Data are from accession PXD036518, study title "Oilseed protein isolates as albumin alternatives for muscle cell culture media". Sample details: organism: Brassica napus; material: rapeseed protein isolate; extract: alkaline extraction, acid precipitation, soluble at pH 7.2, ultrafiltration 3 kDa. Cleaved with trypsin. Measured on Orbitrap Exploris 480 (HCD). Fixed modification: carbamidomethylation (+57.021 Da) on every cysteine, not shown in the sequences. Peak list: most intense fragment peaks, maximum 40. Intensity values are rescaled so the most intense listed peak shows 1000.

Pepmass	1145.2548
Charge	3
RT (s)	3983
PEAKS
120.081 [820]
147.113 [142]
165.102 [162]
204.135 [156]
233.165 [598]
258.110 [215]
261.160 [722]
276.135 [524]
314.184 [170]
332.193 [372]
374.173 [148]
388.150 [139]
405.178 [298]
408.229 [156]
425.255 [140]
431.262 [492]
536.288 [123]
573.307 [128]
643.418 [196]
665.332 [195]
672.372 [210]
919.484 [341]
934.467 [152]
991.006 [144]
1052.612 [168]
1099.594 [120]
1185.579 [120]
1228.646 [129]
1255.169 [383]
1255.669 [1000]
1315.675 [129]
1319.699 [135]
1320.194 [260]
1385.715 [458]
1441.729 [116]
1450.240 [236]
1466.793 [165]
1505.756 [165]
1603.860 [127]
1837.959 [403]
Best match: FLFQEMEPNTFLVPHHLDADYVFLVVQGK
Posterior probability: 80%
Alternatives: FLFQEMQPNTFLVPHHLDADYVFLVVQGK at M+1 10%
Assigned peaks, taking the likeliest candidate: immonium F at 120.081; y1 at 147.113; y2 at 204.135; a2 at 233.165; int. QE at 258.110; b2 at 261.160; int. FQ at 276.135; y3-H2O at 314.184; y3 at 332.193; int. FQE at 405.178; b3 at 408.229; y4 at 431.262; b4 at 536.288; int. PNTFL at 573.307; y6 at 643.418; b5 at 665.332; int. PNTFLV at 672.372; y16(2+) at 919.484; y9 at 1052.612; y22(2+) at 1255.169; y22(2+) isotope at 1255.669; y23(2+) at 1319.699; y23(2+) isotope at 1320.194; y13 at 1466.793; y14 at 1603.860; y16 at 1837.959